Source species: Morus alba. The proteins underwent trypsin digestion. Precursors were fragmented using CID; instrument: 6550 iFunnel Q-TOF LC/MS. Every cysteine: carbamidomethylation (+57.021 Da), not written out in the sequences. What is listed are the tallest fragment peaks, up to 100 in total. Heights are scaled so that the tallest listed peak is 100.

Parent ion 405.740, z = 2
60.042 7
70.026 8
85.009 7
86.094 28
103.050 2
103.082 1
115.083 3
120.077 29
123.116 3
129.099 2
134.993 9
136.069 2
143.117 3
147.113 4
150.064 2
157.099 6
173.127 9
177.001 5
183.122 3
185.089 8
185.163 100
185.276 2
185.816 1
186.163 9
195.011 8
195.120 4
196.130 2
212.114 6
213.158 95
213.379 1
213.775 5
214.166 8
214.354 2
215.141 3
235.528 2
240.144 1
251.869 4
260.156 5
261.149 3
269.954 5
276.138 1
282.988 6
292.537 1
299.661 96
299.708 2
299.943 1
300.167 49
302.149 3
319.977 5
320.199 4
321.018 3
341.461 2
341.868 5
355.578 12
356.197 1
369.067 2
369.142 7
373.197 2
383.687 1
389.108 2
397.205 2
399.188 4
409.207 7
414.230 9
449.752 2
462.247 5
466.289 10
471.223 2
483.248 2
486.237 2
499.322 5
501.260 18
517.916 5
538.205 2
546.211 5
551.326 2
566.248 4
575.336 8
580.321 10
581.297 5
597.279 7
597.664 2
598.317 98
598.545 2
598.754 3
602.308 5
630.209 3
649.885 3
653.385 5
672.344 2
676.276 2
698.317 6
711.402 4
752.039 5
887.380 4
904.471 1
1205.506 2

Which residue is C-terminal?
Lysine [K].

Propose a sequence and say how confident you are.
VIPEPQK
Estimated probability: 0.85

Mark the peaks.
{"86.094": "immonium L/I", "147.113": "y(1)", "185.163": "a(2)", "213.158": "b(2)", "299.661": "y(5)++", "356.197": "y(6)++", "483.248": "y(4)-H2O", "501.260": "y(4)", "581.297": "y(5)-NH3", "598.317": "y(5)", "711.402": "y(6)"}